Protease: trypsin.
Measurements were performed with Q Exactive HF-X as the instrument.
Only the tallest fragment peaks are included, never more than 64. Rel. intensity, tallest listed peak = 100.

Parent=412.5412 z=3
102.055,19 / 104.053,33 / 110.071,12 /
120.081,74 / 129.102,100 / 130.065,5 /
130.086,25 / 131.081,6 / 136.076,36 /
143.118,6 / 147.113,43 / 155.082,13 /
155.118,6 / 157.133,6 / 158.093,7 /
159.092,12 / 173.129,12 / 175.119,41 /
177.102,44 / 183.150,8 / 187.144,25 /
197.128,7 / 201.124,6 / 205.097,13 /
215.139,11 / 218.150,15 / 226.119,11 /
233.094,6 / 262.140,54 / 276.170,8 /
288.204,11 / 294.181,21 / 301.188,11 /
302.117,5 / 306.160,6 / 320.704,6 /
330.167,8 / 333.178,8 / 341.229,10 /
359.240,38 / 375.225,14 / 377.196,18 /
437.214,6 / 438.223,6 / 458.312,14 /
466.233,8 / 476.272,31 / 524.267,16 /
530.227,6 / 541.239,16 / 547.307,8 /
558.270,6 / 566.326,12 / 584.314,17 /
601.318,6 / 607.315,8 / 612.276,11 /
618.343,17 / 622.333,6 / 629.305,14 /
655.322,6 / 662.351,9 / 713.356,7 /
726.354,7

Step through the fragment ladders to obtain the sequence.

Precursor m/z 412.5412 at 3+ works out to 1234.602 Da neutral mass.

Stepping through the y ions from the C-terminus, beginning from water plus a proton (19.018):
y1 147.113: +128.095 = K
y2 262.140: +115.027 = D
y3 375.225: +113.085 = L/I
y4 476.272: +101.047 = T
y5 607.315: +131.043 = M
The last y ion falls 628.29 short of MH+, which corresponds to unidentified residues

We read the b series from the N-terminus, starting from a proton (1.007):
b? 558.270: +557.263 = unidentified residues
b? 629.305: +71.035 = A

That gives (557.263 Da)AMTLDK; these steps do not settle the rest. I and L are not distinguished.

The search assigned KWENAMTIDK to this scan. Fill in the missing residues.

KWEN weighs 557.260, for the gap of 557.263.
The peptide's calculated mass is 1234.602 Da.

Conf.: 99%
Peak assignments: 129.102 -> y1-H2O, 262.140 -> y2, 147.113 -> y1, 104.053 -> M immonium, 476.272 -> y4, 130.086 -> y1-NH3, 102.055 -> E immonium, 541.239 -> b4-NH3, 375.225 -> y3, 629.305 -> b5, 159.092 -> W immonium, 612.276 -> b5-NH3, 607.315 -> y5, 330.167 -> int TID, 158.093 -> b2++, 558.270 -> b4